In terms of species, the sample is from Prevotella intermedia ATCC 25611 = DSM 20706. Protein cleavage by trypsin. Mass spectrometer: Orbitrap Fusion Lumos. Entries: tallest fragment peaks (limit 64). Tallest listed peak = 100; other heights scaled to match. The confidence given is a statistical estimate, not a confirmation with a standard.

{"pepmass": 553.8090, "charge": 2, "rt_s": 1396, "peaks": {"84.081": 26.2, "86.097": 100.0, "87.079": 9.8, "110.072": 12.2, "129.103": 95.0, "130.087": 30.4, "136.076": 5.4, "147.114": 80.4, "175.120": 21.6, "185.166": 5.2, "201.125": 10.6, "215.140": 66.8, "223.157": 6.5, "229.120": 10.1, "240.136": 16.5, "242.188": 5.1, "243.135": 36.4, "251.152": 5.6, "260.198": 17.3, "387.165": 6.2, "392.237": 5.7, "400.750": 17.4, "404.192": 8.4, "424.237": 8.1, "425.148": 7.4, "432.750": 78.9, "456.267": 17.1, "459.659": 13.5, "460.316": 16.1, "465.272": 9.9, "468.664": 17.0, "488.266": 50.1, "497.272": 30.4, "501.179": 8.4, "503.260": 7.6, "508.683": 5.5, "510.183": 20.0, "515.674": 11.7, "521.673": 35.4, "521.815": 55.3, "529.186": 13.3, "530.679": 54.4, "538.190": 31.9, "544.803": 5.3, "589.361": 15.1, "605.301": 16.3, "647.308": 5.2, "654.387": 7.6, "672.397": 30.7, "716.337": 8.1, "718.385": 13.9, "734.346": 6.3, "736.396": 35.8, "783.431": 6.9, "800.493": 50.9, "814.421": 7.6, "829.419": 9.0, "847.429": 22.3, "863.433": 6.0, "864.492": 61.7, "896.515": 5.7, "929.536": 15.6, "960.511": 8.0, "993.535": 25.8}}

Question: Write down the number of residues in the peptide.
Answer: 9 residues long.

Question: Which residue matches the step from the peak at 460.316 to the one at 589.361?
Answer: The distance between the peaks is 129.045, which fits the residue mass of glutamate (E), 129.043.

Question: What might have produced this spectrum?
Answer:
- IEKM[+15.9949]ESLIK | 99%

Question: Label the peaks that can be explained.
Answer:
y1: 147.114
y2: 260.198
y4: 460.316
y5: 589.361
y6: 736.396
y7: 864.492
y7^2: 432.750
y8: 993.535
y8^2: 497.272
b2: 243.135
b5: 647.308
b6: 734.346
b7: 847.429
b8: 960.511
y1-18: 129.103
y1-17: 130.087
y2-18: 242.188
y6-64: 672.397
y6-18: 718.385
y7-64: 800.493
y7-64^2: 400.750
y7-17^2: 424.237
y8-64: 929.536
y8-64^2: 465.272
y8-18^2: 488.266
b6-18: 716.337
b7-64: 783.431
b7-18: 829.419
b8-64: 896.515
a2: 215.140
precursor-64^2: 521.815
precursor-18^2: 544.803
internal SL: 201.125
imm(K-17): 84.081
imm(L/I): 86.097

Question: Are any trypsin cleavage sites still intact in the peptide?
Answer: 1 missed, following K3.

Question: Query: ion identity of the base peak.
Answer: At m/z 86.097 the ion is imm(L/I), which denotes the immonium ion of leucine or isoleucine.

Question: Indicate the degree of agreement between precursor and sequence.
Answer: Error in ppm: -1.7 (calculated m/z 553.8099).